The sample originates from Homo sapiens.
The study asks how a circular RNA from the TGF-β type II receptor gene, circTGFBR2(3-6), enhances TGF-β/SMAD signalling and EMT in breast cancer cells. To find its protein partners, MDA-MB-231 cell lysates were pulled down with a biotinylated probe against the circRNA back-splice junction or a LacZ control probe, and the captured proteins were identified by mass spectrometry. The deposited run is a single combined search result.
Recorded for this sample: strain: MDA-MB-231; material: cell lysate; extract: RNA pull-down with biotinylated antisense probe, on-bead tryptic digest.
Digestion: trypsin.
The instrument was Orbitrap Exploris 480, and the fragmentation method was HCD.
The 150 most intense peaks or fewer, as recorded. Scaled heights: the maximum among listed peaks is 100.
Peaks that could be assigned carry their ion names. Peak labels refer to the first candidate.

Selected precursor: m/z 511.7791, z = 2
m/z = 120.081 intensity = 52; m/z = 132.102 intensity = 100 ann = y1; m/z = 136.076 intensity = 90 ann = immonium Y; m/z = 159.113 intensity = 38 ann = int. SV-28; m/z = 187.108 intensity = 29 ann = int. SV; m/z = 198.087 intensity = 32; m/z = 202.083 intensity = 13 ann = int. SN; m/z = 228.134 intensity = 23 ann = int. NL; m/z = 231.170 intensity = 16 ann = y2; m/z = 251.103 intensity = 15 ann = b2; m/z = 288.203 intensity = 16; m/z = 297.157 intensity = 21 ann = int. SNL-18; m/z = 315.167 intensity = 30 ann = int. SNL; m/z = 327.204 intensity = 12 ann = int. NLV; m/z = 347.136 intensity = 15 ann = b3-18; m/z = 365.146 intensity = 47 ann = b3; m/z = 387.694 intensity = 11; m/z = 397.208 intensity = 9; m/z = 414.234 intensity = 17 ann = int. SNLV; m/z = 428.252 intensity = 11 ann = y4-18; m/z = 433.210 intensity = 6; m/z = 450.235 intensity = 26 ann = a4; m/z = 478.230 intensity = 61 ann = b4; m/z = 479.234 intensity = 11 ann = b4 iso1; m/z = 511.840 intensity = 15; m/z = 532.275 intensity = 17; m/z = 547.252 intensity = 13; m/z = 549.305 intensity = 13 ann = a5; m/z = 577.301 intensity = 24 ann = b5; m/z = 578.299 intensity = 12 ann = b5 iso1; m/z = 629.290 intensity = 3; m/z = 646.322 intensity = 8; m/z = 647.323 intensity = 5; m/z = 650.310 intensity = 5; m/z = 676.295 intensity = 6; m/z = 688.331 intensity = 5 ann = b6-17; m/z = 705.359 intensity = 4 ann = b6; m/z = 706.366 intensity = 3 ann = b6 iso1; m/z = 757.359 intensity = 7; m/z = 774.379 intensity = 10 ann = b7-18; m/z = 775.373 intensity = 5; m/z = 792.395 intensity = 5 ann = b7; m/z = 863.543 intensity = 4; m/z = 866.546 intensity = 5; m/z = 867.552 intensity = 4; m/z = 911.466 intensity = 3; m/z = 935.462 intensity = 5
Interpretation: YSNLVQSVL
Confidence: almost certain
Next best: none
Chemical formula: C46H75N11O15; Theoretical neutral mass: 1021.5444 Da; Share of listed intensity explained: 74%; Bonds covered: 7 of 8; Source protein: Mitochondrial genome maintenance exonuclease 1 (MGME1, Q9BQP7); Taxon: Homo sapiens; Precursor neutral mass: 1021.544 Da; Termini: one end was not made by the enzyme; Order taken from the database: Y1-S2